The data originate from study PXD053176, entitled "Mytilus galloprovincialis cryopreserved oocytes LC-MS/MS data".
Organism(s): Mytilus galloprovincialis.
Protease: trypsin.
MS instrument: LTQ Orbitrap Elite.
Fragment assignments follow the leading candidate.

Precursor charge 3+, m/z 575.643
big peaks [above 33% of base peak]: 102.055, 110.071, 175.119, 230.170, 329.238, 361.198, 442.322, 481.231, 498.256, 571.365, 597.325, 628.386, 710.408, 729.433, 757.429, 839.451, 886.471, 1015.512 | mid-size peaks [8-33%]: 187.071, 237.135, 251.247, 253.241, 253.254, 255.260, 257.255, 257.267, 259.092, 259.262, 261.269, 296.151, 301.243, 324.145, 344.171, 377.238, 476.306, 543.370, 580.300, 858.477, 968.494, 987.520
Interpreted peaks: 102.055 Imm-E; 110.071 Imm-H; 175.119 y1; 187.071 int. EG; 230.170 intact tag; 237.135 int. VH; 259.092 int. EE; 296.151 int. HW-CO; 301.243 a1; 324.145 int. HW; 329.238 b1; 344.171 y2-NH3; 361.198 y2; 442.322 b2; 481.231 y3-NH3; 498.256 y3; 543.370 a3; 571.365 b3; 580.300 y4-NH3; 597.325 y4; 628.386 b4; 710.408 y5; 729.433 a5; 757.429 b5; 839.451 y6; 858.477 a6; 886.471 b6; 968.494 y7; 987.520 a7; 1015.512 b7
Assignment: [+229.1629]-VLEGEEEIVHWR
Reliability: 0.99
Mods: a TMT 6/10/11-plex tag on the N-terminus
Monoisotopic mass: 1723.9096 Da
Intensity explained: 90%
Bond coverage: 11 of 11
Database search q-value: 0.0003
Source protein: Lupus La protein (MGAL_10B084019, A0A8B6G660)
Residues: 348-359
Organism: Mytilus galloprovincialis
Measured neutral mass: 1723.907 Da
Stretches of unproven order: none